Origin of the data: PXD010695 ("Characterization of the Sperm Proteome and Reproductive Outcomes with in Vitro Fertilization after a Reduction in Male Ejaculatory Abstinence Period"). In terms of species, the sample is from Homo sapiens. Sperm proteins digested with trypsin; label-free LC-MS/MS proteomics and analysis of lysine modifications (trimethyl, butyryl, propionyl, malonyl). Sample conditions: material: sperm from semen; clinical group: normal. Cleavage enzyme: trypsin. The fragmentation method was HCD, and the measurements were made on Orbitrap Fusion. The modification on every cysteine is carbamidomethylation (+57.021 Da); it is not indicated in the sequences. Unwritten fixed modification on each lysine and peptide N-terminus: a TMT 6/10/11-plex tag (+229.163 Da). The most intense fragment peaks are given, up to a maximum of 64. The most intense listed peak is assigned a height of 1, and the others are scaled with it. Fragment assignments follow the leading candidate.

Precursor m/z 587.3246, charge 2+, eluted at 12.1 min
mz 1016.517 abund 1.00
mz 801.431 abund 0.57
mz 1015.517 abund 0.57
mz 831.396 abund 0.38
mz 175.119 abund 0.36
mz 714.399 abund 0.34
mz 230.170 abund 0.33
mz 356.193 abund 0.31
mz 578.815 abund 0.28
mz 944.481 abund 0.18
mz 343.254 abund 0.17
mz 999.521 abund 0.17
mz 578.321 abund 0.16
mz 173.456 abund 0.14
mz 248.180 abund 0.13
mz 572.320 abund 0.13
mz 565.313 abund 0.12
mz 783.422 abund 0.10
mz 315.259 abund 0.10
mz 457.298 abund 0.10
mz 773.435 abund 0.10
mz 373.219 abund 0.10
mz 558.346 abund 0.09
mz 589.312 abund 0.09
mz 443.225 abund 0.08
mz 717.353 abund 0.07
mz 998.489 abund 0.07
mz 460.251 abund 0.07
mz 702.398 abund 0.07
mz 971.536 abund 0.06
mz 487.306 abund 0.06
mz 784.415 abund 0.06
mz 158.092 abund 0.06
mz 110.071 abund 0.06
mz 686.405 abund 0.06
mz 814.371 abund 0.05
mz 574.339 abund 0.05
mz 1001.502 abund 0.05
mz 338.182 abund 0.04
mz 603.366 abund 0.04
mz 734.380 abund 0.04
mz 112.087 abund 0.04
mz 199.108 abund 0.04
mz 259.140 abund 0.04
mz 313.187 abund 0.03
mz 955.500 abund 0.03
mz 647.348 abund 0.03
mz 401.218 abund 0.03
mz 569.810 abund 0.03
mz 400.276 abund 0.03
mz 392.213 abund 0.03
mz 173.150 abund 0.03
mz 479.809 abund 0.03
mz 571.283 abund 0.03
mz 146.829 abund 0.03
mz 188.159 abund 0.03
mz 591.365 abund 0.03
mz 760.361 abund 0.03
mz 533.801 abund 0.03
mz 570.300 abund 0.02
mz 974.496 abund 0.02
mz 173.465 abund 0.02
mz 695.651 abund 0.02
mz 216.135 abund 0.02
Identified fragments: 112.087 (immonium R-NH3), 158.092 (y_1-NH3), 175.119 (y_1), 199.108 (PT internal), 230.170 (tag ion), 259.140 (y_2-NH3), 315.259 (a_1), 343.254 (b_1), 356.193 (y_3-NH3), 373.219 (y_3), 443.225 (y_4-NH3), 457.298 (b_2), 460.251 (y_4), 558.346 (a_3), 570.300 (y_5-H2O), 571.283 (y_5-NH3), 578.321 (precursor-H2O++), 578.815 (precursor-NH3++), 686.405 (a_4), 714.399 (b_4), 717.353 (y_6), 773.435 (a_5), 783.422 (b_5-H2O), 801.431 (b_5), 814.371 (y_7-NH3), 831.396 (y_7)
Shortlist:
  LNEQSPTR: 0.98
Modified residues: only the fixed ones; Protein match: Vesicle-trafficking protein SEC22b (SEC22B, O75396); Taxon: Homo sapiens; Residues whose order the peaks leave open: E3-Q4, P6-T7